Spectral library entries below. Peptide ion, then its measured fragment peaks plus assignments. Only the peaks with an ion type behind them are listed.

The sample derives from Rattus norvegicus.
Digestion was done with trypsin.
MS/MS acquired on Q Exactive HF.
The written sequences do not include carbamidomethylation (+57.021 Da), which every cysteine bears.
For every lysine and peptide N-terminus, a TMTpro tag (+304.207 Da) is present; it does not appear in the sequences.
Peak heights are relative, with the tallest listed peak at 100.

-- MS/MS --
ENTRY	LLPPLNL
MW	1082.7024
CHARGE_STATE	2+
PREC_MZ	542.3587
183.149[2] LP-CO internal, 195.113[1] PP internal, 211.144[2] LP internal, 229.118[4] y2-NH3, 246.145[7] y2,
305.215[3] intact tag, 308.197[4] LPP internal, 390.304[6] a1, 418.298[28] b1, 421.281[2] LPPL internal,
503.388[3] a2, 531.382[100] b2, 536.307[1] y5-NH3, 553.334[3] y5, 628.435[19] b3,
810.577[5] a5, 838.572[10] b5
Confidence in the match: good

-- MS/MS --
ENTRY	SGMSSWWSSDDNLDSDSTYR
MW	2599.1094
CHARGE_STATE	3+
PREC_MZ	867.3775
136.076[2] immonium Y, 159.092[100] immonium W, 175.119[8] y1, 256.108[2] SW-H2O internal, 274.119[3] SW internal,
305.214[3] intact tag, 321.156[2] y2-NH3, 338.182[3] y2, 392.246[4] b1, 439.230[3] y3,
449.268[5] b2, 526.262[21] y4, 552.313[3] a3, 639.345[2] a4, 641.289[5] y5,
649.330[6] b4-H2O, 667.341[17] b4, 726.378[7] a5, 728.321[28] y6, 736.362[28] b5-H2O,
754.372[51] b5, 843.348[34] y7, 912.457[24] a6, 922.441[17] b6-H2O, 940.452[40] b6,
956.431[12] y8, 1053.449[3] y9-NH3, 1070.475[16] y9, 1098.536[4] a7, 1126.531[7] b7,
1168.478[2] y10-NH3, 1185.501[14] y10, 1213.565[2] b8, 1283.502[3] y11-NH3, 1300.528[11] y11,
1370.540[3] y12-NH3, 1387.561[16] y12, 1456.582[2] y13-H2O, 1457.572[6] y13-NH3, 1474.593[25] y13,
1642.656[2] y14-H2O, 1660.674[4] y14
Confidence in the match: firm

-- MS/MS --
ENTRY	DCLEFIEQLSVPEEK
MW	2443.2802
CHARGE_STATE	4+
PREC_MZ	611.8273
120.081[44] immonium F, 197.128[2] VP internal, 199.108[13] PE-CO internal, 214.155[2] QL-CO internal, 225.123[2] LE-H2O internal,
227.103[13] PE internal, 233.165[5] FI-CO internal, 240.098[9] EQ-H2O internal, 242.150[2] QL internal, 243.134[5] LE internal,
258.109[7] EQ internal, 261.160[3] FI internal, 305.214[4] intact tag, 311.171[6] QLS-H2O internal, 329.181[2] QLS internal,
353.182[3] IEQ-H2O internal, 356.145[3] PEE internal, 371.192[6] IEQ internal, 390.202[3] LEF internal, 420.241[9] b1,
451.320[25] y1, 518.261[2] FIEQ internal, 552.277[4] a2, 562.352[8] y2-H2O, 580.272[35] b2,
580.362[33] y2, 665.361[6] a3, 691.395[5] y3-H2O, 693.356[26] b3, 709.405[25] y3,
788.448[6] y4-H2O, 794.402[5] a4, 806.458[100] y4, 822.398[83] b4, 905.527[3] y5,
941.472[6] a5, 951.455[2] b5-H2O, 969.467[61] b5, 992.559[4] y6, 1054.557[2] a6,
1082.551[20] b6, 1211.594[13] b7
Confidence in the match: firm

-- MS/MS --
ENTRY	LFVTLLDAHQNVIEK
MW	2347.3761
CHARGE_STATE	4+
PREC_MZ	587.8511
110.071[33] immonium H, 120.081[23] immonium F, 187.144[10] TL-CO internal, 209.103[5] AH internal, 215.139[7] TL internal,
266.125[6] HQ internal, 305.214[13] intact tag, 324.130[6] DAH internal, 380.168[5] HQN internal, 390.304[7] a1,
418.299[44] b1, 451.205[5] AHQN internal, 451.320[63] y1, 537.372[5] a2, 562.352[23] y2-H2O,
565.367[71] b2, 580.362[100] y2, 636.440[5] a3, 664.436[43] b3, 693.447[41] y3,
747.473[44] b4-H2O, 765.486[44] b4, 792.516[5] y4, 860.557[10] b5-H2O, 878.567[15] b5,
906.557[11] y5, 991.651[9] b6, 1034.617[7] y6, 1106.679[21] b7, 1171.677[9] y7,
1177.715[23] b8, 1286.779[9] a9, 1314.775[19] b9, 1357.738[5] y9, 1414.837[6] a10,
1442.833[48] b10, 1470.823[10] y10, 1539.855[7] b11-NH3, 1556.876[95] b11, 1627.946[13] a12,
1655.943[26] b12, 1684.954[7] y12
Confidence in the match: firm

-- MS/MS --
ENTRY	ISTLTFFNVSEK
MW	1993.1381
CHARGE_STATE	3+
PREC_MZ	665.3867
120.081[100] immonium F, 186.124[6] NV-CO internal, 189.087[1] ST internal, 214.118[2] NV internal, 221.128[4] TF-CO internal,
249.123[3] TF internal, 262.118[10] FN internal, 267.149[5] FF-CO internal, 295.144[2] FF internal, 305.214[5] intact tag,
361.187[2] FNV internal, 390.303[2] a1, 409.187[3] FFN internal, 418.298[11] b1, 451.320[28] y1,
487.320[2] b2-H2O, 505.330[8] b2, 562.352[5] y2-H2O, 578.383[1] a3, 580.362[20] y2,
588.367[10] b3-H2O, 606.378[27] b3, 649.384[4] y3-H2O, 667.394[72] y3, 691.467[4] a4,
701.451[7] b4-H2O, 719.462[32] b4, 748.451[1] y4-H2O, 766.463[12] y4, 792.515[3] a5,
802.499[80] b5-H2O, 820.509[58] b5, 863.478[3] y5-NH3, 880.505[9] y5, 939.583[5] a6,
949.567[26] b6-H2O, 967.578[24] b6, 1010.547[2] y6-NH3, 1027.573[3] y6, 1086.653[2] a7,
1114.647[6] b7, 1228.689[6] b8, 1327.757[3] b9
Confidence in the match: firm

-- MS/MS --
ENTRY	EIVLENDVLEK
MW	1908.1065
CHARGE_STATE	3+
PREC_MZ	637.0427
185.165[3] IV-CO internal, 202.082[2] ND-CO internal, 213.160[2] IV internal, 215.139[7] LE-CO internal, 226.082[7] EN-H2O internal,
230.077[7] ND internal, 243.134[13] LE internal, 244.093[2] EN internal, 305.214[9] intact tag, 329.145[3] NDV internal,
341.109[8] END-H2O internal, 357.177[2] LEN internal, 359.120[7] END internal, 434.257[14] b1, 451.320[54] y1,
472.203[10] LEND internal, 519.346[3] a2, 547.341[40] b2, 562.352[11] y2-H2O, 580.362[51] y2,
618.414[5] a3, 646.410[100] b3, 693.447[53] y3, 731.499[2] a4, 759.493[60] b4,
792.515[6] y4, 888.536[26] b5, 907.542[2] y5, 1002.578[4] b6, 1100.581[3] b7-NH3,
1117.607[46] b7, 1216.673[2] b8
Confidence in the match: firm